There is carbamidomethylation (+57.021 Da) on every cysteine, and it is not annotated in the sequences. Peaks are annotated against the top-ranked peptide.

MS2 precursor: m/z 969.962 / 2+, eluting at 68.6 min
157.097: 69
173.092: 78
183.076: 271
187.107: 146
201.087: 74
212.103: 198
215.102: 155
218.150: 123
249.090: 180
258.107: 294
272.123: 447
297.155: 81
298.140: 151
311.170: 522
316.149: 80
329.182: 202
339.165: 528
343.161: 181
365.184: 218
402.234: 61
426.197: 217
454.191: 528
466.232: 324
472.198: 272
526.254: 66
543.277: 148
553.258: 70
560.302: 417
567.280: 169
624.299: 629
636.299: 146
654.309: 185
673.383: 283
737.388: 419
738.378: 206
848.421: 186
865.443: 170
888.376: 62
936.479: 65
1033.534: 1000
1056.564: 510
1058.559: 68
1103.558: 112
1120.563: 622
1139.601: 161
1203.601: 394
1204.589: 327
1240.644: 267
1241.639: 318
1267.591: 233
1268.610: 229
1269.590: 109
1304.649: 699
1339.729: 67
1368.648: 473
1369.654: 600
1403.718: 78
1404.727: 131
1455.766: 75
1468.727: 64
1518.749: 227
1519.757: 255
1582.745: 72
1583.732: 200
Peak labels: y2 218.15 | y3 365.18 | y4 466.23 | y5 567.28 | y6 624.30 | y7 737.39 | y8 865.44 | y9 936.48 | y10 1033.53 | y11 1120.56 | y12 1267.59 | y13 1368.65 | y15 1582.75 | b2 201.09 | b3 258.11 | b5 472.20 | y4-CH4SO 402.23 | y6-CH4SO 560.30 | y7-CH4SO 673.38 | y8-NH3 848.42 | y11-CH4SO 1056.56 | y12-CH4SO 1203.60 | y13-CH4SO 1304.65 | y14-CH4SO 1403.72 | y15-CH4SO 1518.75 | b2-H2O 183.08 | b4-H2O 339.17 | b5-H2O 454.19 | b6-H2O 553.26 | b7-H2O 654.31 | b9-H2O 888.38 | a2 173.09 | internal GV 157.10 | internal VD-CO 187.11 | internal VD 215.10 | internal TM(ox) 249.09 | internal GVD 272.12 | internal PAQ 297.16 | internal DVT-H2O 298.14 | internal DVT 316.15 | internal AGVD 343.16 | y13 isotope 1369.65 | y14-CH4SO isotope 1404.73 | y15-CH4SO isotope 1519.76
Potential peptides:
* EAGVDVTM(ox)SPAQLGTTM(ox)AK, 99%
Mods: oxidation on M8 and oxidation on M17
Molecular formula: C79H135N21O31S2
Calculated monoisotopic mass: 1937.9074 Da
Explained intensity: 77%
Bonds covered: 16 of 18
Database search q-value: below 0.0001
Protein: Succinate--CoA ligase [ADP/GDP-forming] subunit alpha, mitochondrial (MEDL_16659, A0A8S3R089)
Position in protein: 300-318
Protein's organism: Mytilus edulis
Neutral mass: 1937.909 Da

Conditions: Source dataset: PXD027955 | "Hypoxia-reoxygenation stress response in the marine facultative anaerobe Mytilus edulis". The analysed material came from Mytilus edulis. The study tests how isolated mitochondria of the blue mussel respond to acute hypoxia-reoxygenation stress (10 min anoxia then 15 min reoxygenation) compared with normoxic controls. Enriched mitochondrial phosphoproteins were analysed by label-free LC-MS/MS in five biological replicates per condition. Sample details: material: digestive gland mitochondria; extract: phosphoprotein enrichment; treatment: hypoxia-reoxygenation (10 min anoxia, 15 min reoxygenation). Enzyme used for proteolysis: trypsin. Instrument for these spectra: Q Exactive.